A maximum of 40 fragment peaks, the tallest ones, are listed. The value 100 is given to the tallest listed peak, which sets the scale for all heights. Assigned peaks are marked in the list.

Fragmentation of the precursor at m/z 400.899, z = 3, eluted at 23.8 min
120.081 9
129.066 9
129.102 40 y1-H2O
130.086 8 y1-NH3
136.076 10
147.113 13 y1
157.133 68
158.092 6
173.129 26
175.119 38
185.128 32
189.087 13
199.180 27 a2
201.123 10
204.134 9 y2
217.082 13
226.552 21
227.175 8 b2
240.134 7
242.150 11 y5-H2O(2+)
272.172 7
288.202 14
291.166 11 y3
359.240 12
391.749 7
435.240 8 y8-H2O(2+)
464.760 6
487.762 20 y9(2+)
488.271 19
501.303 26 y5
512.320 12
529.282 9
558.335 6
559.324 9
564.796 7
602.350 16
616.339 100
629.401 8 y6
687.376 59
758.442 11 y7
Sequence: ILSEEKPLSGK
Estimated probability: 99%
Mods: none | Chemical formula: C53H93N13O18 | Calculated monoisotopic mass: 1199.6762 Da | Cleavages seen: 7 of 10 | From protein: Coenzyme A biosynthesis bifunctional protein CoaBC (coaBC, A0AAE5XBG9) | Residues: 173-183 | Order taken from the database: S3-E4, P7-L8
Probably mixed in: LAGAEIAR, 2+, precursor 400.74. Ions: 175.12 [y1], 185.13 [b2], 359.24 [y3], 559.32 [y5], 616.34 [y6], 687.38 [y7]

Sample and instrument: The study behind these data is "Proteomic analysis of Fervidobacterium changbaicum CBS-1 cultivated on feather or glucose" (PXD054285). Material from Fervidobacterium changbaicum was analysed. Proteins were proteolysed with trypsin. The experiment used Orbitrap Exploris 480 as its mass spectrometer.